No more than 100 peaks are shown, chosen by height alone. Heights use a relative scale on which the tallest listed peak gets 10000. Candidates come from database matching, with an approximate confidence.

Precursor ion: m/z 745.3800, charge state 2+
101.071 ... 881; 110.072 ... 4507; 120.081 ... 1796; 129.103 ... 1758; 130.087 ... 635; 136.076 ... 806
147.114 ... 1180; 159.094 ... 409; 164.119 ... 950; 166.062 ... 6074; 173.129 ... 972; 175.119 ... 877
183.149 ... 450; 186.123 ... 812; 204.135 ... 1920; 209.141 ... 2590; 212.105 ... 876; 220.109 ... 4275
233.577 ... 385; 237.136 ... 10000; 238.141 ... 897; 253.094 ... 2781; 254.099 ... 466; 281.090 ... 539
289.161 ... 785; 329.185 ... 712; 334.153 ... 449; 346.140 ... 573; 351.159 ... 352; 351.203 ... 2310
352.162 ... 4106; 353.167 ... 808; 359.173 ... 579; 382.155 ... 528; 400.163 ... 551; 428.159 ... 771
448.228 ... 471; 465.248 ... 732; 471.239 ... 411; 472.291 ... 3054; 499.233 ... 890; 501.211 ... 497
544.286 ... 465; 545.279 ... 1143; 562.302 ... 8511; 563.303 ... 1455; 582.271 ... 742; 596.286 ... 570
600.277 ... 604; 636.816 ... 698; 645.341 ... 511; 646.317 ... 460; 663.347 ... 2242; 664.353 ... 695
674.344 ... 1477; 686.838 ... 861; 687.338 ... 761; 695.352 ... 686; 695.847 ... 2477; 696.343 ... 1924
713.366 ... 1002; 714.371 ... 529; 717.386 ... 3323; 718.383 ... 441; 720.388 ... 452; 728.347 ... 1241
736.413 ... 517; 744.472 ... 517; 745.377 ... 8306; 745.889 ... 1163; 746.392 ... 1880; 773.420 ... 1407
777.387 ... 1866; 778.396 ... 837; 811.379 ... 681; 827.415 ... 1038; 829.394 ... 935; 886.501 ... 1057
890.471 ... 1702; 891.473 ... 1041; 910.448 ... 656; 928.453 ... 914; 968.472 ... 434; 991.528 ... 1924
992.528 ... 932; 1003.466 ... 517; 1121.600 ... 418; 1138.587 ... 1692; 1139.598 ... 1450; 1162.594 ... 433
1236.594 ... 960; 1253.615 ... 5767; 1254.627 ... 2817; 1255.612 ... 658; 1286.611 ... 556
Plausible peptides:
* VHDFTLNTPNFGK - near certain
Theoretical neutral mass: 1488.7361 Da
Bonds covered: 12 of 12
Annotated peaks: 147.114 is y1, 204.135 is y2, 351.203 is y3, 465.248 is y4, 562.302 is y5, 663.347 is y6, 777.387 is y7, 890.471 is y8, 991.528 is y9, 1138.587 is y10, 1253.615 is y11, 695.847 is y12++, 237.136 is b2, 352.162 is b3, 499.233 is b4, 600.277 is b5, 713.366 is b6, 827.415 is b7, 928.453 is b8, 1286.611 is b11, 129.103 is y1-H2O, 130.087 is y1-NH3, 186.123 is y2-H2O, 448.228 is y4-NH3, 545.279 is y5-NH3, 645.341 is y6-H2O, 646.317 is y6-NH3, 1236.594 is y11-NH3, 686.838 is y12-H2O++, 334.153 is b3-H2O, 582.271 is b5-H2O, 695.352 is b6-H2O, 910.448 is b8-H2O, 209.141 is a2, 471.239 is a4, 745.377 is p++, 212.105 is internal-PN, 253.094 is internal-HD, 329.185 is internal-TLN, 359.173 is internal-PNF, 400.163 is internal-HDF, 501.211 is internal-HDFT, 110.072 is imm(H), 120.081 is imm(F), 238.141 is b2 M+1, 254.099 is internal-HD M+1, 353.167 is b3 M+1, 563.303 is y5 M+1, 664.353 is y6 M+1, 687.338 is y12-H2O++ M+1, 696.343 is y12++ M+1, 714.371 is b6 M+1, 778.396 is y7 M+1, 891.473 is y8 M+1, 992.528 is y9 M+1, 1139.598 is y10 M+1, 1254.627 is y11 M+1

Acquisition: This one is from Saccharomyces cerevisiae. The sample: material: mitochondria; genotype: fmp40 deletion; method: Orbitrap Exploris 480, DDA positive mode. Proteolytic enzyme: trypsin. Fragmentation mode: HCD.